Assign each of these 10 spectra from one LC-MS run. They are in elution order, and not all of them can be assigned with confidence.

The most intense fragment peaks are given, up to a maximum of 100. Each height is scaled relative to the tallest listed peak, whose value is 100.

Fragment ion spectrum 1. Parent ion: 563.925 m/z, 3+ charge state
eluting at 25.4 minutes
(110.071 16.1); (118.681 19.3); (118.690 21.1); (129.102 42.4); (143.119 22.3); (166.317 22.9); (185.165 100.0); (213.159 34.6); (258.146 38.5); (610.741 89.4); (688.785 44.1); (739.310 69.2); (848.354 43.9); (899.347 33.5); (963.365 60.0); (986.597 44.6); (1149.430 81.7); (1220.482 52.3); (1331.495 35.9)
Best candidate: VLTGVAGEDAEC[Cysteinyl]HAAK 0.35
Fragment annotation: y7 (848.354), y8 +D (963.365), y10 +GE (1149.430), y11 +A (1220.482), y11²⁺ (610.741), y13²⁺ +GV (688.785), y14²⁺ +T (739.310), b2 +VL (213.159), y1-H2O (129.102), a2 (185.165), internal TGV (258.146), H immonium (110.071)

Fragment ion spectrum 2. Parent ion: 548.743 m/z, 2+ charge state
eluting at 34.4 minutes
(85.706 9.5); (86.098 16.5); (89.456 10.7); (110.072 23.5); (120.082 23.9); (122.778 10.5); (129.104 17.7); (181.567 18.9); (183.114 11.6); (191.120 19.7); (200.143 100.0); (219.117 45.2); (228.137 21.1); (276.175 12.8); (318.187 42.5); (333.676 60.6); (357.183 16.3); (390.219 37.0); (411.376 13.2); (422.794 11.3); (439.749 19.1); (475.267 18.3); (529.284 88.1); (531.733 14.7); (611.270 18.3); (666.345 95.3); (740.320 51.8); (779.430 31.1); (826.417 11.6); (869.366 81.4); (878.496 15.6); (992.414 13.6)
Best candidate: NLEEC[Cysteinyl]ITR 0.40
Fragment annotation: y2 +TR (276.175), y4 +C[Cysteinyl]I (611.270), y5 +E (740.320), y6 +E (869.366), b2 +NL (228.137), b3 +E (357.183), a2 (200.143), L/I immonium (86.098)

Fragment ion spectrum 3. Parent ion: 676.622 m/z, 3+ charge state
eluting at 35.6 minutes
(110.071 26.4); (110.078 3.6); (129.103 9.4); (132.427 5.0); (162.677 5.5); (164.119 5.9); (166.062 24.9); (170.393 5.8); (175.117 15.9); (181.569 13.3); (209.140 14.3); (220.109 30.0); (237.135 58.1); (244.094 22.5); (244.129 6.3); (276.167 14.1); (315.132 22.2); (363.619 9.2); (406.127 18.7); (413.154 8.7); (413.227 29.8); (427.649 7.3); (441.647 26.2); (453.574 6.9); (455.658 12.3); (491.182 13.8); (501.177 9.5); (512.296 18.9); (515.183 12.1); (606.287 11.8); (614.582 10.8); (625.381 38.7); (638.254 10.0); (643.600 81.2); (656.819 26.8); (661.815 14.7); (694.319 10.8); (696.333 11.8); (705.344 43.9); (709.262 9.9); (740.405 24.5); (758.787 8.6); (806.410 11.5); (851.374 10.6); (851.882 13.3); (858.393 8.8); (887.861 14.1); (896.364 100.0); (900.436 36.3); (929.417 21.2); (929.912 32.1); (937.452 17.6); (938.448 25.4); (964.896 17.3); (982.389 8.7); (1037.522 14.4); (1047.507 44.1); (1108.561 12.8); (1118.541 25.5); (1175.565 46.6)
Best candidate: VHC[Cysteinyl]C[Carbamidomethyl]PHGAFC[Carbamidomethyl]DLVHTR 0.90
Fragment annotation: y1 +R (175.117), y2 +T (276.167), y3 +H (413.227), y4 +V (512.296), y5 +L (625.381), y6 +D (740.405), y7 +C[Carbamidomethyl] (900.436), y8 +F (1047.507), y9 +A (1118.541), y10 +G (1175.565), y11²⁺ +H (656.819), y12²⁺ +P (705.344), y14²⁺ +C[Cysteinyl]C[Carbamidomethyl] (896.364), y15²⁺ +H (964.896), y15³⁺ (643.600), b2 +VH (237.135), b7²⁺ (455.658), b8²⁺ +A (491.182), b12²⁺ (758.787), y12-H2O²⁺ (696.333), y14-NH3²⁺ (887.861), a2 (209.140), H immonium (110.071)

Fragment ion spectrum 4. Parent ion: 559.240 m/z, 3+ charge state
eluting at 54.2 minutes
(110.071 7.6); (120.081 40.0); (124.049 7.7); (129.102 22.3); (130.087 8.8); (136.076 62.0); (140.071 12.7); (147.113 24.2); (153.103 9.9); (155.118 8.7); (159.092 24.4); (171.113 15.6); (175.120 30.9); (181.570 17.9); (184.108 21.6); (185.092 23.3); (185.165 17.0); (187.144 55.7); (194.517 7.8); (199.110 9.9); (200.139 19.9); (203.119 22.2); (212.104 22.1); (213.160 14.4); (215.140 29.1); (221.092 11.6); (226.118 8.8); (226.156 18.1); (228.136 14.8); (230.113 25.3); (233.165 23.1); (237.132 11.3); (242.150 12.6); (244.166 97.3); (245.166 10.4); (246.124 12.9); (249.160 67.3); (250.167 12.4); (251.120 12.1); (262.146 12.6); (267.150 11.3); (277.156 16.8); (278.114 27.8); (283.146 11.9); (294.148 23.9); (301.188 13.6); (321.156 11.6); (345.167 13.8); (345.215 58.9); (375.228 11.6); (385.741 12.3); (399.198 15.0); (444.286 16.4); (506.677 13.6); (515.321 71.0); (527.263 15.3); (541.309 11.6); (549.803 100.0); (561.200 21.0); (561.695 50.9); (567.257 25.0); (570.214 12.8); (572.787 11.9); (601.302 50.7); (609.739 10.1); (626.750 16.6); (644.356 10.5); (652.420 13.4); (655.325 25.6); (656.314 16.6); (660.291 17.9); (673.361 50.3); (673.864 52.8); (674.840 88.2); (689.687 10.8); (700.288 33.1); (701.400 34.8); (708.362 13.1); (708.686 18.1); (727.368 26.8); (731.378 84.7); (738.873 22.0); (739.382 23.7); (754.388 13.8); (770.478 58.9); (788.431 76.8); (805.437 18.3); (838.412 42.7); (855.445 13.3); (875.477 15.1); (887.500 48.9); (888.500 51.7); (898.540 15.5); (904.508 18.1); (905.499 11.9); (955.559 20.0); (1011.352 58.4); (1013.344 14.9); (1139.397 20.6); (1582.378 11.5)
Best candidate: LYFLQC[Cysteinyl]ETC[Carbamidomethyl]HSR 0.75
Fragment annotation: y1 +R (175.120), y2 +S (262.146), y5 +TC[Carbamidomethyl]H (660.291), y7 +C[Cysteinyl]E (1011.352), y8 +Q (1139.397), y8²⁺ (570.214), y9²⁺ +L (626.750), y10²⁺ +F (700.288), b2 +LY (277.156), y8-H2O²⁺ (561.200), y8-NH3²⁺ (561.695), a2 (249.160), H immonium (110.071), F immonium (120.081), Y immonium (136.076)

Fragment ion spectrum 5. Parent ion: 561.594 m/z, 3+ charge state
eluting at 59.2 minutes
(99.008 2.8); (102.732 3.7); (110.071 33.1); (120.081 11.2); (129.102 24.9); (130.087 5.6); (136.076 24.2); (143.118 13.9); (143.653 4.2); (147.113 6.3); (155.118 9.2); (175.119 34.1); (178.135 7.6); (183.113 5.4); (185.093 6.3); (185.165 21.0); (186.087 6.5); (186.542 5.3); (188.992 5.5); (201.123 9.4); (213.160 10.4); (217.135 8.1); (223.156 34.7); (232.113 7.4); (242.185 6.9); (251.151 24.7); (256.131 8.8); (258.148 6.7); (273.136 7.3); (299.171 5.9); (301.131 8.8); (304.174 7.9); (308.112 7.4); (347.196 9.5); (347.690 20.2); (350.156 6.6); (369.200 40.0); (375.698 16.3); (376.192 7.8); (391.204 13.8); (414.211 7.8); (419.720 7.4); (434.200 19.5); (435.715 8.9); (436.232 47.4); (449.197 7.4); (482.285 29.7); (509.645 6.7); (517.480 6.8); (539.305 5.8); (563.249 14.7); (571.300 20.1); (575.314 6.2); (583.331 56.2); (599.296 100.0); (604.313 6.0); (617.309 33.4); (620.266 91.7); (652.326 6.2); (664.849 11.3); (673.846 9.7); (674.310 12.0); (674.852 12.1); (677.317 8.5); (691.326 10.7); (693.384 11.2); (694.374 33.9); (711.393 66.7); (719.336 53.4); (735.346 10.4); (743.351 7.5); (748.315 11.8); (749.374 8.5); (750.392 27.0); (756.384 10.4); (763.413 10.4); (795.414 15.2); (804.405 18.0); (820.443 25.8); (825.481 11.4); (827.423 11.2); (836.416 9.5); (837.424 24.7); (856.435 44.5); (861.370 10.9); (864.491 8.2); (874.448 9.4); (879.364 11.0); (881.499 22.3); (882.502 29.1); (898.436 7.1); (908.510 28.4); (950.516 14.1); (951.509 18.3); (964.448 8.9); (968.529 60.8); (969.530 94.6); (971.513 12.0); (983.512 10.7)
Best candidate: KLC[Cysteinyl]LNIC[Carbamidomethyl]VGESGDR 0.85
Fragment annotation: y1 +R (175.119), y4 +SGD (434.200), y5 +E (563.249), y6 +G (620.266), y7 +V (719.336), y8 +C[Carbamidomethyl] (879.364), b2 +KL (242.185), b5 +C[Cysteinyl]LN (691.326), b6 +I (804.405), b7 +C[Carbamidomethyl] (964.448), b5-NH3 (674.310)

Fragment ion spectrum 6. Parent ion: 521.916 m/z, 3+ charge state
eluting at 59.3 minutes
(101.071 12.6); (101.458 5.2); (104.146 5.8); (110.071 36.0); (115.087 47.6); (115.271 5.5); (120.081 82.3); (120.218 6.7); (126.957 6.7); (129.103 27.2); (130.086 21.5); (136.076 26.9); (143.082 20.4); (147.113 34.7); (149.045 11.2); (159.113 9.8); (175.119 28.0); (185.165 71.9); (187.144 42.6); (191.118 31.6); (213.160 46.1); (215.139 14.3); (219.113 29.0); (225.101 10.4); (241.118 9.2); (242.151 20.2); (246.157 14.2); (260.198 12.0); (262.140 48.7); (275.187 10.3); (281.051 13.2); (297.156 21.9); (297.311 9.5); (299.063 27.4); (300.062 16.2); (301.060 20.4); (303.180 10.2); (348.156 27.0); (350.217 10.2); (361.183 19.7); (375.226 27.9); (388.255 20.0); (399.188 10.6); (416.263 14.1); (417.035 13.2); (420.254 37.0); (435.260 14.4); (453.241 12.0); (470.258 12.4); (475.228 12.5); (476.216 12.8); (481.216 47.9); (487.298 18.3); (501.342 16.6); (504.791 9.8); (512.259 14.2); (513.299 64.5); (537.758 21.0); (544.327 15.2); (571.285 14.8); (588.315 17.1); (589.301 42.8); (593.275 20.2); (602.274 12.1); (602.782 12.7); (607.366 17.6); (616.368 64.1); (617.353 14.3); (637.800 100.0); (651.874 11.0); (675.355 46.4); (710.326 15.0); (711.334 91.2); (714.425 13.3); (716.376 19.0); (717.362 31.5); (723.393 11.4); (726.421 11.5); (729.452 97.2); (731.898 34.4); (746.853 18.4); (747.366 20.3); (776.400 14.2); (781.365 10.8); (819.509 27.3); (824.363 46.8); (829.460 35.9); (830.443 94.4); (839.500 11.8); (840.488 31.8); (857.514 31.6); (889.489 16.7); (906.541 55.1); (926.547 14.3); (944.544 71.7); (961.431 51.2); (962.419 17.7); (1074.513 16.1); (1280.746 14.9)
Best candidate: AAFAELHNC[Cysteinyl]IIDK 0.85
Fragment annotation: y1 +K (147.113), y2 +D (262.140), y3 +I (375.226), y5 +C[Cysteinyl]I (710.326), y6 +N (824.363), y7 +H (961.431), y7²⁺ (481.216), y8 +L (1074.513), y8²⁺ (537.758), y9²⁺ +E (602.274), y10²⁺ +A (637.800), y11²⁺ +F (711.334), y12²⁺ +A (746.853), b2 +AA (143.082), b4 +FA (361.183), y1-H2O (129.103), y1-NH3 (130.086), y9-H2O²⁺ (593.275), a2 (115.087), internal FAE (348.156), H immonium (110.071), F immonium (120.081)

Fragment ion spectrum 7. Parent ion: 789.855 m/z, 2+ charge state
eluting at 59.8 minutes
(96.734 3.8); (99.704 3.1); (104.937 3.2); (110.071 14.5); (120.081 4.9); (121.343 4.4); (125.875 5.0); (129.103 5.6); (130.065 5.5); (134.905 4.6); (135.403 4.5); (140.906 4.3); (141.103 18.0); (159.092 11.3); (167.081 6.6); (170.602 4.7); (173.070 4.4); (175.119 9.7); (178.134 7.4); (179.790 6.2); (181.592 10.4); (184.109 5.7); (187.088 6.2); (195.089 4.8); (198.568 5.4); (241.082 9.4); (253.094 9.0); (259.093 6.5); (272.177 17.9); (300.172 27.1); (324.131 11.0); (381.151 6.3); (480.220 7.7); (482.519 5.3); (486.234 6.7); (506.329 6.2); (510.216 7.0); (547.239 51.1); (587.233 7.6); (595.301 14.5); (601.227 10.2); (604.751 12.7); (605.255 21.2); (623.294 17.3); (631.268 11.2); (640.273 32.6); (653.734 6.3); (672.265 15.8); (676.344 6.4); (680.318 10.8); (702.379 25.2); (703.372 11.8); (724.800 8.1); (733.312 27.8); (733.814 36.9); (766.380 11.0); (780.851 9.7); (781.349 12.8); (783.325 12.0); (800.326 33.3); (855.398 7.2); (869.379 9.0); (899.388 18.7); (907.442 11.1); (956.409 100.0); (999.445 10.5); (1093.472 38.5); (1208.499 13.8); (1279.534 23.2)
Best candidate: LWADHGVQAC[Cysteinyl]FGR 0.85
Fragment annotation: y1 +R (175.119), y4 +C[Cysteinyl]FG (601.227), y5 +A (672.265), y6 +Q (800.326), y7 +V (899.388), y8 +G (956.409), y9 +H (1093.472), y9²⁺ (547.239), y10 +D (1208.499), y10²⁺ (604.751), y11 +A (1279.534), y11²⁺ (640.273), y12²⁺ +W (733.312), b2 +LW (300.172), b4 +AD (486.234), b5 +H (623.294), b6 +G (680.318), b8 +VQ (907.442), y11-H2O²⁺ (631.268), y12-NH3²⁺ (724.800), a2 (272.177), a5 (595.301), parent-H2O²⁺ (780.851), parent-NH3²⁺ (781.349), internal HG (195.089), internal DH (253.094), internal ADH (324.131), internal ADHG (381.151), H immonium (110.071), F immonium (120.081), W immonium (159.092), y12²⁺ 13C (733.814)

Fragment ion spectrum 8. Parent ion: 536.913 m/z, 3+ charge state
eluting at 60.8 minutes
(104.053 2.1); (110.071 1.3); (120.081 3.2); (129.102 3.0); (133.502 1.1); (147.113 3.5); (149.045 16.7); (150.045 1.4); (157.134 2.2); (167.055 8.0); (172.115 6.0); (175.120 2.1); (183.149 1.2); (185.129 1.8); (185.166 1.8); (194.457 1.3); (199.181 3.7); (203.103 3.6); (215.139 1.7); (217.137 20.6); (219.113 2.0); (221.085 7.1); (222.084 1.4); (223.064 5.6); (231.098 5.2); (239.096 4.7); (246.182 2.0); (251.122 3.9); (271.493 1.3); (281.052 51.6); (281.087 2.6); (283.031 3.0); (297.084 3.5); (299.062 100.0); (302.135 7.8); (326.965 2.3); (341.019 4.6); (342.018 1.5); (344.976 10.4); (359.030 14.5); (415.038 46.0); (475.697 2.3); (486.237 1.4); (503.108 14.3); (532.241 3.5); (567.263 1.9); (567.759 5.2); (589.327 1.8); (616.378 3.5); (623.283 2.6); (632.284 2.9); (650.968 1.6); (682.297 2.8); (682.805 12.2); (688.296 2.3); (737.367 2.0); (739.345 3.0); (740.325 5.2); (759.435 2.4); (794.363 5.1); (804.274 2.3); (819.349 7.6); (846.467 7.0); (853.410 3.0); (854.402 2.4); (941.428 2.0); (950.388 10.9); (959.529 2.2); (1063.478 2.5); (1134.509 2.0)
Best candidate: MLTEAIMHDC[Cysteinyl]VVK 0.90
Fragment annotation: y1 +K (147.113), y2 +V (246.182), y4 +C[Cysteinyl]V (567.263), y5 +D (682.297), y6 +H (819.349), y7 +M (950.388), y7²⁺ (475.697), y8 +I (1063.478), y8²⁺ (532.241), y9 +A (1134.509), y9²⁺ (567.759), y10²⁺ +E (632.284), y11²⁺ +T (682.805), y12²⁺ +L (739.345), y1-H2O (129.102), a2 (217.137), M immonium (104.053), H immonium (110.071)

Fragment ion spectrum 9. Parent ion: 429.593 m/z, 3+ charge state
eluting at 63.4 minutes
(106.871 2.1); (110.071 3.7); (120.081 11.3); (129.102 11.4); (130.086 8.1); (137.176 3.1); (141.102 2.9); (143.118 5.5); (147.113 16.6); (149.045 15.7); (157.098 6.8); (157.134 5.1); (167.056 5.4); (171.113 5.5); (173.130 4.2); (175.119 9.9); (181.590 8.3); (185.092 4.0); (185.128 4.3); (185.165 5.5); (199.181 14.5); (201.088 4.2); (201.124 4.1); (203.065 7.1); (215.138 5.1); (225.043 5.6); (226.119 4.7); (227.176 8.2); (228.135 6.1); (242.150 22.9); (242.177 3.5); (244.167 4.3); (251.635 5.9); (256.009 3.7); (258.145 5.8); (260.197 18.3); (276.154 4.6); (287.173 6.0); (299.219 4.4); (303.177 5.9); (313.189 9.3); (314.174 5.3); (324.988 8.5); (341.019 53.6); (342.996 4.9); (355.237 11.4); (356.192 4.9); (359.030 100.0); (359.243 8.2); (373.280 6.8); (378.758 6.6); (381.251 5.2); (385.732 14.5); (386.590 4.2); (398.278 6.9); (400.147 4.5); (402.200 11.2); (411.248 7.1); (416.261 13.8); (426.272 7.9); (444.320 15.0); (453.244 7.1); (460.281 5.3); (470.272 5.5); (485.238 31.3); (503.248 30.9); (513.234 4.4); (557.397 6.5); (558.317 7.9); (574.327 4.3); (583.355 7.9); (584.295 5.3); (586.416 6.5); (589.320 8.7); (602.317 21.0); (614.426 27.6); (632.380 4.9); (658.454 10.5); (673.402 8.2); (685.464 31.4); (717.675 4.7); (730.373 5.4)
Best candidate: KGTDTVAGLALIK 0.99
Fragment annotation: y1 +K (147.113), y2 +I (260.197), y3 +L (373.280), y4 +A (444.320), y5 +L (557.397), y6 +G (614.426), y7 +A (685.464), b3 +KGT (287.173), b4 +D (402.200), b5 +T (503.248), b6 +V (602.317), b8 +AG (730.373), y1-H2O (129.102), y1-NH3 (130.086), b5-H2O (485.238), internal VAG (228.135), internal AGL (242.150), internal AGLA (313.189), internal GLAL (355.237)

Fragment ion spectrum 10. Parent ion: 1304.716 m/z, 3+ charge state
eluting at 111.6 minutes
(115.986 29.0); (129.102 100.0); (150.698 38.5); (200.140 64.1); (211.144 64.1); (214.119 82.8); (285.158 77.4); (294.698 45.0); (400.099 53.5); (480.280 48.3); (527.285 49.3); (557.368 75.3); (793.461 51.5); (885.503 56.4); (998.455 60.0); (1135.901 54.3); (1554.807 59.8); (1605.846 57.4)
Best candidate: NVAKPSPVVGQLIDLSSPLIQLSPEADKENVDSPLLK selected as M+1 0.40; or NVAKPSPVVGQLIDLSSPLIQ[Deamidated]LSPEADKENVDSPLLK 0.10; or NVAKPSPVVGQ[Deamidated]LIDLSSPLIQLSPEADKENVDSPLLK 0.05
Deamidation and a 13C precursor both add about 1 Da.
Fragment annotation (first sequence): y5 (557.368), y8 +NVD (885.503), y14 (1554.807), b2 +NV (214.119), b3 +A (285.158), b8 (793.461), y1-H2O (129.102), internal PSPVV (480.280)

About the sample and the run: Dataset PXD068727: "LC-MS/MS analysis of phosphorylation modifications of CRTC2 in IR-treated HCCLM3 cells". The sample originates from Homo sapiens. Conditions of this sample: strain: HCCLM3; material: cells; treatment: ionizing irradiation; extract: CRTC2 pull-down, tryptic digest. Enzymatic digestion was performed using trypsin. Instrument: Orbitrap Eclipse; fragmentation: HCD.